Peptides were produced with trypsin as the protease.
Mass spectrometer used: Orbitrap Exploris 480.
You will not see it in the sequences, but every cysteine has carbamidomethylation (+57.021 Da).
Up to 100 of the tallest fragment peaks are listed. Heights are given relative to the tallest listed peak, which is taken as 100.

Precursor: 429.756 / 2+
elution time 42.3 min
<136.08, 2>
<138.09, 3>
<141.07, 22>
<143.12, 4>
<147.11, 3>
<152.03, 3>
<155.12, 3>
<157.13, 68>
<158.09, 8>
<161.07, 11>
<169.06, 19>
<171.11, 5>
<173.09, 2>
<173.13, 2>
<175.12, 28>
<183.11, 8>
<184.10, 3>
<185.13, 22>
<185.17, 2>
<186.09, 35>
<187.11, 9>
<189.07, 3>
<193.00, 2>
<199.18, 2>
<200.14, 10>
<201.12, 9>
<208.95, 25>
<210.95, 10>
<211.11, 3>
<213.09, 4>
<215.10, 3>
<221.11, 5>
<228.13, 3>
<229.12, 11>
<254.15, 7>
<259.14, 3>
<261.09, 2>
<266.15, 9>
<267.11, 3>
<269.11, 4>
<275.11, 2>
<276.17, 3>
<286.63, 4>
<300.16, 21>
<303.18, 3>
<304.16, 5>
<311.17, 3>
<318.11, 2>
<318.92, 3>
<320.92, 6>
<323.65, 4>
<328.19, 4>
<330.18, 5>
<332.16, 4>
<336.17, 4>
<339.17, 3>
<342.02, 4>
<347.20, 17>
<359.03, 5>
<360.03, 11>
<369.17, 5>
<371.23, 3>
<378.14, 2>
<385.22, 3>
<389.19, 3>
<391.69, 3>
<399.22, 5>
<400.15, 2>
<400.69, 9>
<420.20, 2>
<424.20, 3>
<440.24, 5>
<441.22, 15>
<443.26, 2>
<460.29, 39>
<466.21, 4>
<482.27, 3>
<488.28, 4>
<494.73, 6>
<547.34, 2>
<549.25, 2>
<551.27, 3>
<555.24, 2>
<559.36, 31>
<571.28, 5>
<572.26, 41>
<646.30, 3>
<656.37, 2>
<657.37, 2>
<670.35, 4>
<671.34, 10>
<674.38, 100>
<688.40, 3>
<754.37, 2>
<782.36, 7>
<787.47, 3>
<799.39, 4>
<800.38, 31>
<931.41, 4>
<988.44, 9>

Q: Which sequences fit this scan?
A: ALDVIATR (99%)

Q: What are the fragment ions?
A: 674.38 is y6 | 157.13 is a2 | 460.29 is y4 | 559.36 is y5 | 175.12 is y1 | 185.13 is b2 | 300.16 is b3 | 347.20 is y3 | 229.12 is int(LD) | 201.12 is int(LD-CO) | 187.11 is int(DV-CO) | 158.09 is y1-NH3 | 330.18 is y3-NH3 | 399.22 is b4 | 328.19 is int(LDV) | 276.17 is y2 | 259.14 is y2-NH3 | 215.10 is int(DV) | 371.23 is a4 | 787.47 is y7 | 656.37 is y6-H2O | 443.26 is y4-NH3 | 173.09 is int(AT)

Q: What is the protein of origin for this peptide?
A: Amine oxidase domain-containing protein (CHLRE_13g587500v5, A0A2K3D0T7), residues 395 to 402.

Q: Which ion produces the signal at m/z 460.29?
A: That's y4 at m/z 460.29, in other words the last 4 residues (IATR), charge 1+.

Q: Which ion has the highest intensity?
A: Ion: y6. m/z: 674.38. Corresponds to the last 6 residues (DVIATR), charge 1+.